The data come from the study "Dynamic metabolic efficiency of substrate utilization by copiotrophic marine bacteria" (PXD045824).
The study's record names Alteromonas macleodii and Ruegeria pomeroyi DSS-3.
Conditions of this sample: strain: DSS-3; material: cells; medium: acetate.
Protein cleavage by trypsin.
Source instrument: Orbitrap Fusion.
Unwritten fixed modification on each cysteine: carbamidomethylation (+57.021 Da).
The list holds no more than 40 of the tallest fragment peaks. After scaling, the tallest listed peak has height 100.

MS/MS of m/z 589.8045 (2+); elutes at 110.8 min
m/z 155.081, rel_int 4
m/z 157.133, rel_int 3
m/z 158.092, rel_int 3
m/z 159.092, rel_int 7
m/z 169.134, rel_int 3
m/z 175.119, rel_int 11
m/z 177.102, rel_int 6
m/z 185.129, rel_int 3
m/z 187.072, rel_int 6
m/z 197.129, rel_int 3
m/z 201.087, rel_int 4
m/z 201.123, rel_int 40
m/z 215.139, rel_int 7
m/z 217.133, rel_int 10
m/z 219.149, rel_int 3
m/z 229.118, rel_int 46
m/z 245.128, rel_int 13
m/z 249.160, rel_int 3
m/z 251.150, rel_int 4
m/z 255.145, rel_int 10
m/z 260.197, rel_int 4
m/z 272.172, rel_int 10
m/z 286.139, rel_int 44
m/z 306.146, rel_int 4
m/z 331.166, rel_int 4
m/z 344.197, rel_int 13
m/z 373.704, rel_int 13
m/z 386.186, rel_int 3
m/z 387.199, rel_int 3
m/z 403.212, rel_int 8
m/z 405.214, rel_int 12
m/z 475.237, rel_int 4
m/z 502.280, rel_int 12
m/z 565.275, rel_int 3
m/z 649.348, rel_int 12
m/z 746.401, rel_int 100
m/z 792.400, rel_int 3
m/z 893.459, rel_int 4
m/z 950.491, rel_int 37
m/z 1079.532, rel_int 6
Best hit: VEGFPFVMPR (prob. 99%)
Mods: none; Precursor mass error: -0.8 ppm; Explained intensity: 82%; Cleavages seen: 9 of 9; Protein match: Glycosyl transferase family 2 (SPO1016, Q5LUN7)
Ions assigned:
m/z 155.081, rel_int 4, assignment ?
m/z 157.133, rel_int 3, assignment ?
m/z 158.092, rel_int 3, assignment y1-17
m/z 159.092, rel_int 7, assignment ?
m/z 169.134, rel_int 3, assignment ?
m/z 175.119, rel_int 11, assignment y1
m/z 177.102, rel_int 6, assignment ?
m/z 185.129, rel_int 3, assignment ?
m/z 187.072, rel_int 6, assignment internal EG
m/z 197.129, rel_int 3, assignment ?
m/z 201.087, rel_int 4, assignment ?
m/z 201.123, rel_int 40, assignment a2
m/z 215.139, rel_int 7, assignment ?
m/z 217.133, rel_int 10, assignment internal FP-28
m/z 219.149, rel_int 3, assignment ?
m/z 229.118, rel_int 46, assignment b2
m/z 245.128, rel_int 13, assignment internal FP
m/z 249.160, rel_int 3, assignment ?
m/z 251.150, rel_int 4, assignment ?
m/z 255.145, rel_int 10, assignment y2-17
m/z 260.197, rel_int 4, assignment ?
m/z 272.172, rel_int 10, assignment y2
m/z 286.139, rel_int 44, assignment b3
m/z 306.146, rel_int 4, assignment ?
m/z 331.166, rel_int 4, assignment ?
m/z 344.197, rel_int 13, assignment internal PFV
m/z 373.704, rel_int 13, assignment y6^2+
m/z 386.186, rel_int 3, assignment y3-17
m/z 387.199, rel_int 3, assignment ?
m/z 403.212, rel_int 8, assignment y3
m/z 405.214, rel_int 12, assignment ?
m/z 475.237, rel_int 4, assignment internal PFVM
m/z 502.280, rel_int 12, assignment y4
m/z 565.275, rel_int 3, assignment ?
m/z 649.348, rel_int 12, assignment y5
m/z 746.401, rel_int 100, assignment y6
m/z 792.400, rel_int 3, assignment ?
m/z 893.459, rel_int 4, assignment ?
m/z 950.491, rel_int 37, assignment y8
m/z 1079.532, rel_int 6, assignment y9